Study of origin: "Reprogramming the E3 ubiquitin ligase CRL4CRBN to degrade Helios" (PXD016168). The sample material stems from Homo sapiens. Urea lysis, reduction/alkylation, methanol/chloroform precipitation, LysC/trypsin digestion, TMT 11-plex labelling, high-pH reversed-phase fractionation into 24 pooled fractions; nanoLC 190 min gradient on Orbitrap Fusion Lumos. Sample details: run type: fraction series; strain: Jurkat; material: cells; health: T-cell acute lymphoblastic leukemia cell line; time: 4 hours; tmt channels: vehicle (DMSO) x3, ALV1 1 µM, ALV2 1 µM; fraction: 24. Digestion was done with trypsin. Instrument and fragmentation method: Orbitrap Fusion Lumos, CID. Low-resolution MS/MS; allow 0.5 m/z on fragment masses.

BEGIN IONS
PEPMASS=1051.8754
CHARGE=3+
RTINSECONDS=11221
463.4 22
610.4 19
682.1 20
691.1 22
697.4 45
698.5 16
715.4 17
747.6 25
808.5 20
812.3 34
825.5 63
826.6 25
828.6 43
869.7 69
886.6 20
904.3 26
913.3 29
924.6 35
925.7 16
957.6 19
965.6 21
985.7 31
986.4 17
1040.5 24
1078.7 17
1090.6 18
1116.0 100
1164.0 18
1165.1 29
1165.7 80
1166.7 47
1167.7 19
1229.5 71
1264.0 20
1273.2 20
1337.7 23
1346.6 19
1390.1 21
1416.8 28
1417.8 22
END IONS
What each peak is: 463.4 [y2]; 610.4 [y3]; 697.4 [y4]; 825.5 [y5]; 924.6 [y6]; 1166.7 [y8]; 1416.8 [y10]; 1164.0 [y18^2]; 715.4 [b4]; 828.6 [b5]; 965.6 [b6]; 1078.7 [b7]; 1165.7 [b8]; 691.1 [b10^2]; 747.6 [b11^2]; 812.3 [b12^2]; 869.7 [b13^2]; 913.3 [b14^2]; 1116.0 [b17^2]; 1165.1 [b18^2]; 1229.5 [b19^2]; 1346.6 [b21^2]; 1390.1 [b22^2]; 808.5 [y5-17]; 985.7 [b15-18^2]; 698.5 [y4 M+1]; 826.6 [y5 M+1]; 925.7 [y6 M+1]; 1167.7 [y8 M+1]; 1417.8 [y10 M+1]
Assignment: [TMT6plex]-DEQLLHLSSQLEDSYNQVQSFSK[TMT6plex]
Assignment confidence: high, 99%
Elemental formula: C132[13C]8H219N33[15N]2O47
Theoretical neutral mass: 3152.6032 Da
Intensity explained: 83%
Cleavages seen: 17 of 22
Source protein: Golgin subfamily B member 1 (GOLGB1, Q14789)